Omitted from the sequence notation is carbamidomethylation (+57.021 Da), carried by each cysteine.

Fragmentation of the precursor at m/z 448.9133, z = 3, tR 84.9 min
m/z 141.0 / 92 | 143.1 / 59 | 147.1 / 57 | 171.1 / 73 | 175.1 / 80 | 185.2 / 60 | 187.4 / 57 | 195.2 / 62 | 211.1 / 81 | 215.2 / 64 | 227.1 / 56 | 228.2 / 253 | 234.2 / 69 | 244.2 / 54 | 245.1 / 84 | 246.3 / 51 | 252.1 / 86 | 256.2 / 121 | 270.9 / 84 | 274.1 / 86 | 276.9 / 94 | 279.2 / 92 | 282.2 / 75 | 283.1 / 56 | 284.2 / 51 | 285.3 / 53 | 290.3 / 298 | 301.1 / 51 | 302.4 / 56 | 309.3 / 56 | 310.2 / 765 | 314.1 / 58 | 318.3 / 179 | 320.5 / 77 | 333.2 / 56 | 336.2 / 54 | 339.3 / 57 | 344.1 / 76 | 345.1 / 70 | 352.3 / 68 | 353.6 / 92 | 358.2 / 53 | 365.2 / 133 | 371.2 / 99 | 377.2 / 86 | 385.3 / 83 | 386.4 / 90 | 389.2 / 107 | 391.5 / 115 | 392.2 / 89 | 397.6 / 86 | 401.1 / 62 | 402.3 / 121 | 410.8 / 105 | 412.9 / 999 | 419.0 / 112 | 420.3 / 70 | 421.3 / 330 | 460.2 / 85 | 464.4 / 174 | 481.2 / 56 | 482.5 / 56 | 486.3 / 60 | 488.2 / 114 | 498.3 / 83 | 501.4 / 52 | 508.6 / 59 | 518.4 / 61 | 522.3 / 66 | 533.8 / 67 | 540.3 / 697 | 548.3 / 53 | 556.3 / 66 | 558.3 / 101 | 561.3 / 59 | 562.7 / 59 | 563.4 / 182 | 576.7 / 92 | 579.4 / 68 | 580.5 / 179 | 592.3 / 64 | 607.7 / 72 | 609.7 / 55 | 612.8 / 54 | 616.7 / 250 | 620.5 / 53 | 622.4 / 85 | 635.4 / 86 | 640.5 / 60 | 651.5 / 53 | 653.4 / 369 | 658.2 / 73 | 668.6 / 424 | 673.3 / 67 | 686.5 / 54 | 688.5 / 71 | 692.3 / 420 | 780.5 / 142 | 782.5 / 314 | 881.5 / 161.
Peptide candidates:
* LGGHVVELTEYK: almost certain, 99%
Elemental formula: C61H97N15O19
Monoisotopic mass: 1343.7085 Da
Precursor error: +7.1 ppm
Intensity explained: 35%
Bond coverage: 10 of 11
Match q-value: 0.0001
What each peak is:
m/z 310.2: y2
m/z 540.3: y4
m/z 692.3: b7
m/z 653.4: y5
m/z 782.5: y6
m/z 228.2: b3
m/z 616.7: y11^2
m/z 563.4: b6
m/z 464.4: b5
m/z 881.5: y7
m/z 365.2: b4
m/z 392.2: y6^2 or y10^3
m/z 635.4: y5-H2O
m/z 270.9: y4^2
m/z 282.2: b6^2
m/z 171.1: b2
m/z 522.3: y4-H2O
m/z 147.1: y1

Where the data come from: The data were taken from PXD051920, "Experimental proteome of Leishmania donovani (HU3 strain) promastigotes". This one is from Leishmania donovani. Peptides were produced with trypsin as the protease. Mass spectrometer: LTQ Orbitrap Velos. Low-resolution MS/MS; allow 0.5 m/z on fragment masses.